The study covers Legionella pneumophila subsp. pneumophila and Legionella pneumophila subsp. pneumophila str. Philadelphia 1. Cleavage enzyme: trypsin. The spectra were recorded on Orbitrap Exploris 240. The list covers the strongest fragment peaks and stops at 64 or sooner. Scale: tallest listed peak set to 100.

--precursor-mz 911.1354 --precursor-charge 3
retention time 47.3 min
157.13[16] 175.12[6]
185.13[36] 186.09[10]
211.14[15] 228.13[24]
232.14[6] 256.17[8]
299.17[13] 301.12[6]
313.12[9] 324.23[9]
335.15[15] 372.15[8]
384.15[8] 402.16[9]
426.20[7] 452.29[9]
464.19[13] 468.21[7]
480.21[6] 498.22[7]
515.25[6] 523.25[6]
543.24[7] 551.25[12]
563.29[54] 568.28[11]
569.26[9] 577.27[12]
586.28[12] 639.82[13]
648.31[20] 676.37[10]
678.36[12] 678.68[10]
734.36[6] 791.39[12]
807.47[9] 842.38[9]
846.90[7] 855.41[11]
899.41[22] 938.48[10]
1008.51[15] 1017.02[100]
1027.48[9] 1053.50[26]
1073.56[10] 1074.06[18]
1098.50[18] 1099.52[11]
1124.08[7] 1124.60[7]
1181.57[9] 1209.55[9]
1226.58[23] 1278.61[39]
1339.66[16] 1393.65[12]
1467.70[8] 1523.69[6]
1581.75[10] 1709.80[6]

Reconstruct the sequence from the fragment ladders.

The 3+ precursor ion, m/z 911.1354, has neutral mass 2730.384 Da.

Beginning at water plus a proton (19.018), read the y ions from the C-terminus:
y1 175.12: +156.10 = R
y2 335.15: +160.03 = C(+57.02)
y3 464.19: +129.04 = E
y4 577.27: +113.08 = L/I
y5 648.31: +71.04 = A
y6 842.38: +194.07 = H(+57.02)
y7 899.41: +57.03 = G
y8 1027.48: +128.07 = Q
y9 1098.50: +71.02 = A
y10 1226.58: +128.08 = Q
y11 1339.66: +113.08 = L/I
y12 1467.70: +128.04 = Q
y13 1581.75: +114.05 = N
y14 1709.80: +128.05 = Q
From the last y ion up to MH+: 1021.59 = a stretch that the mass alone does not identify

b ladder, read from the N-terminal end, beginning with a proton (1.007):
b2 185.13: +184.12 = a gap consistent with A + L/I
b3 256.17: +71.04 = A
b? 586.28: +330.11 = a stretch that the mass alone does not identify

Joining the ladders at b 586.28 and y 1709.80: 436.32 = a stretch that the mass alone does not identify

Result: <gap 184.12>A<gap 330.11><gap 436.32>QNQLQAQGH(+57.02)ALEC(+57.02)R, incomplete where a mass is shown. Any L could be I.

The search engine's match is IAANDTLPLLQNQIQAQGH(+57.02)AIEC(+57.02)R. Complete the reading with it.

The gap of 184.12 is IA, calculated 184.121.
The gap of 330.11 is NDT, calculated 330.118.
The gap of 436.32 is LPLL, calculated 436.305.
The peptide's calculated mass is 2730.387 Da.

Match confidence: very likely
Ions assigned: [(157.13, "a2+"), (175.12, "y1+"), (185.13, "b2+"), (186.09, "internal AN"), (211.14, "internal LP"), (256.17, "b3+"), (301.12, "internal AND"), (324.23, "internal LPL"), (335.15, "y2+"), (372.15, "internal AAND"), (402.16, "internal ANDT"), (452.29, "internal PLLQ"), (464.19, "y3+"), (468.21, "b5-NH3+"), (568.28, "b6-H2O+"), (569.26, "b6-NH3+"), (577.27, "y4+"), (586.28, "b6+"), (648.31, "y5+"), (734.36, "y12++"), (791.39, "y13++"), (842.38, "y6+"), (846.90, "y14-NH3++"), (855.41, "y14++"), (899.41, "y7+"), (1008.51, "y17-NH3++"), (1017.02, "y17++"), (1027.48, "y8+"), (1073.56, "y18++"), (1074.06, "y18++ 13C"), (1098.50, "y9+"), (1124.08, "y19++"), (1209.55, "y10-NH3+"), (1226.58, "y10+"), (1339.66, "y11+"), (1467.70, "y12+"), (1581.75, "y13+"), (1709.80, "y14+")]